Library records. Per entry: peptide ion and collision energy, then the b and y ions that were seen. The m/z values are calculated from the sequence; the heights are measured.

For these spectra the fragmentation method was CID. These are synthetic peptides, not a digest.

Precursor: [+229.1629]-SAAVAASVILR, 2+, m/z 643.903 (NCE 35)
288.203 = 8 "y2"
317.202 = 23 "b1"
329.716 = 6 "y6^2"
388.239 = 33 "b2"
401.287 = 8 "y3"
459.276 = 71 "b3"
485.806 = 3 "y10^2"
500.355 = 4 "y4"
558.345 = 64 "b4"
587.388 = 15 "y5"
629.382 = 100 "b5"
658.425 = 18 "y6"
700.419 = 36 "b6"
729.462 = 61 "y7"
787.451 = 40 "b7"
828.530 = 58 "y8"
886.520 = 52 "b8"
899.567 = 49 "y9"
970.604 = 53 "y10"
999.604 = 52 "b9"
1112.688 = 29 "b10"

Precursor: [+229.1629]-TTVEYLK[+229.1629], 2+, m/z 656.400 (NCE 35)
331.218 = 31 "b1"
376.276 = 94 "y1"
432.266 = 43 "b2"
489.360 = 50 "y2"
531.334 = 51 "b3"
660.377 = 39 "b4"
781.466 = 100 "y4"
823.440 = 63 "b5"
880.534 = 50 "y5"
936.524 = 58 "b6"
981.582 = 79 "y6"

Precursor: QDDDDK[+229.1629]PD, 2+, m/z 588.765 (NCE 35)
231.098 = 93 "y2"
244.093 = 4 "b2"
352.195 = 3 "y4^2"
359.120 = 4 "b3"
409.708 = 3 "y5^2"
467.222 = 14 "y6^2"
473.719 = 26 "b6^2"
474.147 = 66 "b4"
522.246 = 79 "b7^2"
524.735 = 100 "y7^2"
703.382 = 23 "y4"
818.409 = 9 "y5"
933.436 = 16 "y6"
946.432 = 66 "b6"
1048.463 = 11 "y7"